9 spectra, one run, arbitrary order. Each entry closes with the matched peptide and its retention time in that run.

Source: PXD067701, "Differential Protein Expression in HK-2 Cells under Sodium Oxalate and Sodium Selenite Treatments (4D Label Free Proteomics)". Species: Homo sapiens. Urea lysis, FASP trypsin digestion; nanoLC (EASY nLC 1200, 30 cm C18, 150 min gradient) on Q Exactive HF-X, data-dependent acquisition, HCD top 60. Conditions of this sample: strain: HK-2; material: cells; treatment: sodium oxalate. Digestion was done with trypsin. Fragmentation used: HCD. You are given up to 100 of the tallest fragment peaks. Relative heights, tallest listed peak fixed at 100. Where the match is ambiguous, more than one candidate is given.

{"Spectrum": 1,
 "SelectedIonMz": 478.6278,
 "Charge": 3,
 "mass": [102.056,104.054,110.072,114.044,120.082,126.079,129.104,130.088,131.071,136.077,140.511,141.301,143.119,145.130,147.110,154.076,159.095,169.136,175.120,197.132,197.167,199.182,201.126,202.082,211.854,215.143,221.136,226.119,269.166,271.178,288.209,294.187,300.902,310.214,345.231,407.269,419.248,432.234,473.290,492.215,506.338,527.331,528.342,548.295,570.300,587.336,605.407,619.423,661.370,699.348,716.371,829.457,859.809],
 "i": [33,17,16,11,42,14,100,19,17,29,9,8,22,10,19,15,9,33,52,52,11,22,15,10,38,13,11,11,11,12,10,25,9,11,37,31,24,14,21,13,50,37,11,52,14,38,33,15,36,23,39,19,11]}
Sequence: VPPVIVLENQGLR - almost certain, 99%
Fragment assignments:
102.056	immonium E
169.136	a2
175.120	y1
197.132	b2
271.178	y2-NH3
288.209	y2
294.187	b3
310.214	int PVI
345.231	y3
407.269	int PPVI
473.290	y4
506.338	b5
570.300	y5-NH3
587.336	y5
605.407	b6
619.423	int PPVIVL
699.348	y6-NH3
716.371	y6
829.457	y7
tR = 76.2 min

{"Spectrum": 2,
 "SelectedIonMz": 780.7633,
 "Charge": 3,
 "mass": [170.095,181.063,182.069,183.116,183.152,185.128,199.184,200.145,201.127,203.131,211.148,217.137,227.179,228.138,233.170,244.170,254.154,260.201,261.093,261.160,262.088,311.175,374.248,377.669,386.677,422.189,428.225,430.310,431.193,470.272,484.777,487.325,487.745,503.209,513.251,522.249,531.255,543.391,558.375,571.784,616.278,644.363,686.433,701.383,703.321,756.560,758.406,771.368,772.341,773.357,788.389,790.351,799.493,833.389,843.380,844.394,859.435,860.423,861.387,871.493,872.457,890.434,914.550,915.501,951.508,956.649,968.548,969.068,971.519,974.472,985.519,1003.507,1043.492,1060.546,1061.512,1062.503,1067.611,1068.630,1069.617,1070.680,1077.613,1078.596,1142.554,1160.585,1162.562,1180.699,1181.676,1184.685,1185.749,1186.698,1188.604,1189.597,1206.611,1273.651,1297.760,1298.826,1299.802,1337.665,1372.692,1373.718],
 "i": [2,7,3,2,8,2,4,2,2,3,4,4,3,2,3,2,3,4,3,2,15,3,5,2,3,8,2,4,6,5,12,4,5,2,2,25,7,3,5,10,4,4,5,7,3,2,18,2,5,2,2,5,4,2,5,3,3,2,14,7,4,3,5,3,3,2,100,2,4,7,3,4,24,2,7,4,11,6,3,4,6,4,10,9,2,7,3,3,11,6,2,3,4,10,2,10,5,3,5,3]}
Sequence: HSYDLSSAISVLVPLGGPVLC(cam)R - almost certain, 99%
Fragment assignments:
183.116	int LS-H2O
183.152	int PL-CO
201.127	int LS
211.148	int PL
228.138	int LGG
254.154	int GPV
311.175	int GGPV
386.677	b7-H2O(2+)
422.189	b8-H2O(2+)
431.193	b8(2+)
484.777	y9(2+)
487.745	b9(2+)
522.249	b10-H2O(2+)
531.255	b10(2+)
571.784	b11-H2O(2+)
616.278	b5
644.363	y5
701.383	y6
703.321	b6
758.406	y7
772.341	b7-H2O
790.351	b7
833.389	a8
843.380	b8-H2O
861.387	b8
871.493	y8
951.508	y9-NH3
968.548	y9
974.472	b9
1043.492	b10-H2O
1061.512	b10
1067.611	y10
1142.554	b11-H2O
1160.585	b11
1180.699	y11
1273.651	b12
tR = 139.5 min

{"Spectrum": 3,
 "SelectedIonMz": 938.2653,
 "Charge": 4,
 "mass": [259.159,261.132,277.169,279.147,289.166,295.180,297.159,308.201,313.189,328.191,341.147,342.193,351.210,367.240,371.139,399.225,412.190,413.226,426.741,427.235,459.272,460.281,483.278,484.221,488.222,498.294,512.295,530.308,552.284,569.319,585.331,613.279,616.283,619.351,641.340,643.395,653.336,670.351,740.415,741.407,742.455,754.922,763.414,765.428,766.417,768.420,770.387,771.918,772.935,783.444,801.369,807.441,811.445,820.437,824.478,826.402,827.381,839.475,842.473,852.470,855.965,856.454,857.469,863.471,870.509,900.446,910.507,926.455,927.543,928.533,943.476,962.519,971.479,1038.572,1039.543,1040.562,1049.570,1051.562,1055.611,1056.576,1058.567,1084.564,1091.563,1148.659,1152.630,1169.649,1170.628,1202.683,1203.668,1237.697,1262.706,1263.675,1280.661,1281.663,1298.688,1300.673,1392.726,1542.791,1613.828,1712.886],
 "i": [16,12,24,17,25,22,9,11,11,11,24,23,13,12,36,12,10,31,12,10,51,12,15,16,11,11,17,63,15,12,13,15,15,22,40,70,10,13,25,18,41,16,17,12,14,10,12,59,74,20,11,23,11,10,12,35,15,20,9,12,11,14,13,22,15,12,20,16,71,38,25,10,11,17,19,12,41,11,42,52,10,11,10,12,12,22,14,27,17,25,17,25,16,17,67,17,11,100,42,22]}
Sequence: QALANATLC(cam)ILEPIMAVEVVAPNEFQGQVIAGINR - almost certain, 99%
Fragment assignments:
289.166	y2
295.180	b3-H2O
313.189	b3
328.191	int VEV
341.147	int PNE
367.240	int VVAP
399.225	int AVEV
413.226	int PIMA
459.272	y4
488.222	int PNEF
512.295	int PIMAV
530.308	y5
552.284	b6-NH3
569.319	b6
641.340	int PIMAVE
643.395	y6
653.336	b7-NH3
670.351	b7
742.455	y7
765.428	b8-H2O
766.417	b8-NH3
771.918	y14(2+)
783.444	b8
807.441	y15(2+)
870.509	y8
910.507	y9-NH3
926.455	b9-NH3
927.543	y9
943.476	b9
962.519	y18-NH3(2+)
1038.572	y10-NH3
1039.543	b10-NH3
1055.611	y10
1056.576	b10
1152.630	b11-NH3
1169.649	b11
1202.683	y11
1280.661	b12-H2O
1281.663	b12-NH3
1298.688	b12
1542.791	y14
1613.828	y15
1712.886	y16
tR = 144.9 min

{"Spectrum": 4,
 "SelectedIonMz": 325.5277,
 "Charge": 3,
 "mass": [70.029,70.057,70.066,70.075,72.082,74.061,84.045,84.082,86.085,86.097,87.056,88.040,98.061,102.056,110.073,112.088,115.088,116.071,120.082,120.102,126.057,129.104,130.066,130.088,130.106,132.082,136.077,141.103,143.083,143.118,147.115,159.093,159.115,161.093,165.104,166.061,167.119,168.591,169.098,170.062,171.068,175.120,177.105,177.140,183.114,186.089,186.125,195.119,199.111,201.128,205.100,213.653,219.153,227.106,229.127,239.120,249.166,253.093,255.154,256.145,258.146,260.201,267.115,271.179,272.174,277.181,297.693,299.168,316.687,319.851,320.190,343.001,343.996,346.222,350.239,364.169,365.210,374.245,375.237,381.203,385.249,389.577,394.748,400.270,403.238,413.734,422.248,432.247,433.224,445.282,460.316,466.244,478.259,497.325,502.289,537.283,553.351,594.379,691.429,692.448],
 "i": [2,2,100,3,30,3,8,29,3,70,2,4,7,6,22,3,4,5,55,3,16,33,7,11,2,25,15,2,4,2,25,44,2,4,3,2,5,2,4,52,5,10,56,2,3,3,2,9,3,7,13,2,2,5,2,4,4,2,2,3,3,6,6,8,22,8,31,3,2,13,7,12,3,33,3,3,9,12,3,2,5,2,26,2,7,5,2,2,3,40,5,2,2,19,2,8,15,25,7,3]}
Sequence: WPPPPKPR - almost certain, 99%
Fragment assignments:
70.066	immonium P
84.082	immonium K-NH3
112.088	immonium R-NH3
159.093	immonium W
175.120	y1
249.166	y4(2+)
256.145	a2
272.174	y2
297.693	y5(2+)
319.851	prec-NH3(3+)
346.222	y6(2+)
394.748	y7(2+)
400.270	y3
497.325	y4
594.379	y5
691.429	y6
tR = 18.7 min

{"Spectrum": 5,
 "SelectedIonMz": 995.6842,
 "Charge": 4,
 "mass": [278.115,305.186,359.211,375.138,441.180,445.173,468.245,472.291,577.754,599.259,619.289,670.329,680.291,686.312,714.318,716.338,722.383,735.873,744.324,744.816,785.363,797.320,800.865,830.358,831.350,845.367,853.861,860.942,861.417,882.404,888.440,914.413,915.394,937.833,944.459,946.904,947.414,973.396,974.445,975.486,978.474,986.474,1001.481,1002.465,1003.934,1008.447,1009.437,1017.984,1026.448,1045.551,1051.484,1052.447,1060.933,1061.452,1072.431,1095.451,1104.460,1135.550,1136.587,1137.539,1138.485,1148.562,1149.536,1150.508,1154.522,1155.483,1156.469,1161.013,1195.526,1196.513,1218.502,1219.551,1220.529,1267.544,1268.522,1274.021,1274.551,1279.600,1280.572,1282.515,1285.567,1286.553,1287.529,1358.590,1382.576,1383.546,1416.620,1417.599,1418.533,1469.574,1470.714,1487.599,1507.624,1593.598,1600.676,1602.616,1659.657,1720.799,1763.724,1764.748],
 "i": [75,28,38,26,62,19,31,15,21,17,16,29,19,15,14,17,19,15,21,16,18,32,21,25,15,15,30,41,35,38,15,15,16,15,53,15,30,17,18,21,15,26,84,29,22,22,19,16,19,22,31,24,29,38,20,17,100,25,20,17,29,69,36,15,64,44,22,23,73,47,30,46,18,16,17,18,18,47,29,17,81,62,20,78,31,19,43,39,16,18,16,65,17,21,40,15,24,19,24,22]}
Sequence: NYYFVSHDQMMQDISNNEYLEYGSHEDAMYGTK - almost certain, 99%
Fragment assignments:
278.115	b2
305.186	y3
375.138	int DQM
441.180	b3
445.173	int SNNE
468.245	y4
577.754	b9(2+)
670.329	y6
744.324	y13(2+)
785.363	y7
800.865	y14(2+)
882.404	y15(2+)
914.413	y8
946.904	y16(2+)
947.414	y16(2+) iso1
1003.934	y17(2+)
1008.447	b8-H2O
1026.448	b8
1052.447	y18-NH3(2+)
1060.933	y18(2+)
1095.451	y19-H2O(2+)
1104.460	y19(2+)
1138.485	y10
1161.013	y20(2+)
1195.526	y11
1218.502	y21(2+)
1267.544	b10-H2O
1268.522	b10-NH3
1274.021	y22-NH3(2+)
1358.590	y12
1469.574	y13-H2O
1487.599	y13
1600.676	y14
1659.657	b13
1763.724	y15
tR = 80.0 min

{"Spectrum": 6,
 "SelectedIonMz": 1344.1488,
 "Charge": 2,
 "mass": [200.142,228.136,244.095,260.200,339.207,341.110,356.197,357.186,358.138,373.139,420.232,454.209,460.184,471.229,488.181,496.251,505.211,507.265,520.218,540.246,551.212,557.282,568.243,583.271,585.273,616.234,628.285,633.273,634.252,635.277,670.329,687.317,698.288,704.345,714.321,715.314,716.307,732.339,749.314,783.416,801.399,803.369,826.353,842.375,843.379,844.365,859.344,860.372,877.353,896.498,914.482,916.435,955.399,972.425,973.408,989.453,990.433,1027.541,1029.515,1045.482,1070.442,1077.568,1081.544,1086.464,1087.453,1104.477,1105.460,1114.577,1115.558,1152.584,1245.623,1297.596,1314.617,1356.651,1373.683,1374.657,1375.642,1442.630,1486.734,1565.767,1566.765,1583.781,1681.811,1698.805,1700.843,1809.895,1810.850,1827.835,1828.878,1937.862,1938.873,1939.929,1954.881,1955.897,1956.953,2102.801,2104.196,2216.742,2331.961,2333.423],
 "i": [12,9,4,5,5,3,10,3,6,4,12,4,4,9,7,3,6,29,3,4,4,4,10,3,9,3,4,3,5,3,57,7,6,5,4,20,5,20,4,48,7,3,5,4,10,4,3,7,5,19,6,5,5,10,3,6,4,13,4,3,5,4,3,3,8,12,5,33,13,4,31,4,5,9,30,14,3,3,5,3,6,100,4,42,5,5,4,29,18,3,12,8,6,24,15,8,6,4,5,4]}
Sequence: NLQDNFQEDPIQMSMIIYSC(cam)LK - almost certain, 99%
Fragment assignments:
200.142	a2
228.136	b2
244.095	int QD
260.200	y2
339.207	int PIQ
356.197	b3
358.138	int QDN
373.139	int QED
420.232	y3
471.229	b4
505.211	int QDNF
507.265	y4
557.282	int PIQMS
568.243	b5-NH3
585.273	b5
670.329	y5
704.345	a6
714.321	b6-H2O
715.314	b6-NH3
732.339	b6
783.416	y6
842.375	b7-H2O
843.379	b7-NH3
896.498	y7
972.425	b8-NH3
989.453	b8
1027.541	y8
1086.464	b9-H2O
1087.453	b9-NH3
1104.477	b9
1114.577	y9
1245.623	y10
1297.596	b11-NH3
1314.617	b11
1356.651	y11-NH3
1373.683	y11
1486.734	y12
1565.767	y13-H2O
1566.765	y13-NH3
1583.781	y13
1681.811	y14-NH3
1698.805	y14
1809.895	y15-H2O
1810.850	y15-NH3
1938.873	y16-NH3
1955.897	y16
tR = 140.4 min

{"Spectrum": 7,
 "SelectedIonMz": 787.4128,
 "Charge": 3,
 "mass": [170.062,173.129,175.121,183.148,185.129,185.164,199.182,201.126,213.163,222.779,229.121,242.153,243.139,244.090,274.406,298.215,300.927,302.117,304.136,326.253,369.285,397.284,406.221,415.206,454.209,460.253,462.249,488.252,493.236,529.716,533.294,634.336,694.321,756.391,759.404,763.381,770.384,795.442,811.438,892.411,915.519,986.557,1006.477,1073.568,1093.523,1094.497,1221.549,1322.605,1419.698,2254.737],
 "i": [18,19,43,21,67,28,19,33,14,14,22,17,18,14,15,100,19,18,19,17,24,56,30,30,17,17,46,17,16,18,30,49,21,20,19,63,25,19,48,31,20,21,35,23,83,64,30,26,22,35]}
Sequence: ALLVLWDINTQSNEETAGMVR - almost certain, 99%
Fragment assignments:
175.121	y1
185.129	b2
298.215	b3
369.285	a4
397.284	b4
462.249	y4
533.294	y5
634.336	y6
763.381	y7
892.411	y8
1006.477	y9
1221.549	y11
1322.605	y12
tR = 130.4 min

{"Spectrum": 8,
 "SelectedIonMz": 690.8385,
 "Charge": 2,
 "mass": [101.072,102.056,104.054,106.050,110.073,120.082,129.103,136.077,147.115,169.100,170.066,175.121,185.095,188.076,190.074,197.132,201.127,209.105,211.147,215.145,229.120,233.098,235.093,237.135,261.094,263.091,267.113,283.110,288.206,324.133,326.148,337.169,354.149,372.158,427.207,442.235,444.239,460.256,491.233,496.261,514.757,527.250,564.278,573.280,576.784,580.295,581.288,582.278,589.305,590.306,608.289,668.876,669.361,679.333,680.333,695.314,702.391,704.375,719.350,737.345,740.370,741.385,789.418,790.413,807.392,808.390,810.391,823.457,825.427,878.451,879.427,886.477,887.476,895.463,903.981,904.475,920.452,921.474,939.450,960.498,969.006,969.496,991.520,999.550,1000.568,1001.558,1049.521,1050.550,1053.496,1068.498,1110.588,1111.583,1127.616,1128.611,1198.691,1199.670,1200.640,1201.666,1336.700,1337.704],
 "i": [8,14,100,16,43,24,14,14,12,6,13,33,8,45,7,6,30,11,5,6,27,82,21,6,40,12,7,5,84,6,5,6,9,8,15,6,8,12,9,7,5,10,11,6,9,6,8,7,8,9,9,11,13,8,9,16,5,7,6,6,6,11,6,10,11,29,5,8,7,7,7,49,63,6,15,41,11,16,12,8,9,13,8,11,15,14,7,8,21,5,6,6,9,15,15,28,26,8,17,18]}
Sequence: DIVNMLMHHDR - almost certain, 99%
Fragment assignments:
104.054	immonium M
110.073	immonium H
175.121	y1
201.127	a2
229.120	b2
427.207	y3
442.235	b4
527.250	y8(2+)
564.278	y4
573.280	b5
576.784	y9(2+)
695.314	y5
808.390	y6
939.450	y7
1053.496	y8
Probable co-eluting peptide: MEGGGAEVHAQLPSLEGDLR (3+, m/z 689.35): b2 261.094, y2 288.206, y4 460.256, y6 702.391, y7 789.418, y8 886.477, y10 1127.616
tR = 51.9 min

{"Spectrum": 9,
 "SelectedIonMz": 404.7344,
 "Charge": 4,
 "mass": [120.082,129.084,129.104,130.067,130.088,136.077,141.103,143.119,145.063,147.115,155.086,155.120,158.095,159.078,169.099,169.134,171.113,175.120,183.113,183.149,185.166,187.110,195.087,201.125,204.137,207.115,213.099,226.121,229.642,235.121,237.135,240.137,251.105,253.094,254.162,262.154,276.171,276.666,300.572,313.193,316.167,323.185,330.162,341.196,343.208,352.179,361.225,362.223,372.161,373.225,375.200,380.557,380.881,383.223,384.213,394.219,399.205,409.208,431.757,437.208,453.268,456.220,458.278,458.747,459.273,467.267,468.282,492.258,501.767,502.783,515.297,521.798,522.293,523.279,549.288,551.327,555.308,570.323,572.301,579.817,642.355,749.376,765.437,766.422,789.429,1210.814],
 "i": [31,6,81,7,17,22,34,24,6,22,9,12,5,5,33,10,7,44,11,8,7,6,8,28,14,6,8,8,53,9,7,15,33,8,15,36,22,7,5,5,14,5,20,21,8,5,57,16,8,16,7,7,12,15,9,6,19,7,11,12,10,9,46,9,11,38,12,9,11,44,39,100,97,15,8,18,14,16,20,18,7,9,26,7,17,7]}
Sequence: KDVLTAHPAAPGPVSR - almost certain, 99%
Fragment assignments:
158.095	y1-NH3
175.120	y1
226.121	b2-H2O
229.642	y4(2+)
240.137	int PAA
262.154	y2
343.208	y3-H2O
361.225	y3
383.223	b7(2+)
458.278	y4
458.747	b9-NH3(2+)
467.267	b9(2+)
502.783	b10(2+)
515.297	y5
572.301	y12-NH3(2+)
579.817	b12(2+)
765.437	b7
tR = 18.6 min